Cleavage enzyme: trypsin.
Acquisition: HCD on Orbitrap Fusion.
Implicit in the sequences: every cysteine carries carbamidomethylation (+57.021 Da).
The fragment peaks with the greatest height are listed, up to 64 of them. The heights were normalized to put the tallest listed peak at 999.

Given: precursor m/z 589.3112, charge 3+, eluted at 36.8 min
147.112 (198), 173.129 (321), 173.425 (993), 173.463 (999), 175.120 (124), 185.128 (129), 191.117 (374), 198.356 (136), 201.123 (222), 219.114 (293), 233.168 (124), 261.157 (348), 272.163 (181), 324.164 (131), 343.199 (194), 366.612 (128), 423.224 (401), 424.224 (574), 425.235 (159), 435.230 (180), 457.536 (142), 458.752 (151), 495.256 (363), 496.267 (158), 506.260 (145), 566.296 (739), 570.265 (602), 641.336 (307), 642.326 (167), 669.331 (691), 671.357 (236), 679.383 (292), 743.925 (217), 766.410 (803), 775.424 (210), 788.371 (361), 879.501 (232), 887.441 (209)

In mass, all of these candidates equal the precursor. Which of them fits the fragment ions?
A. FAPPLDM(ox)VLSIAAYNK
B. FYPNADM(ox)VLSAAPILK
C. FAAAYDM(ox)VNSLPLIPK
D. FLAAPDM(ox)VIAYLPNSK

A (FAPPLDM(ox)VLSIAAYNK).

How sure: 99%
Assignments:
y7	766.410
y5	566.296
internal-PPLDM(ox)V	669.331
internal-PPLDM(ox)	570.265
y3	424.224
internal-PPLD	423.224
a2	191.117
y4	495.256
b7	788.371
y2	261.157
internal-LS-CO	173.129
b6	641.336
b2	219.114
y6	679.383
y8	879.501
internal-LS	201.123
b8	887.441
y1	147.112
internal-SIAA	343.199
internal-SIA	272.163
internal-IA	185.128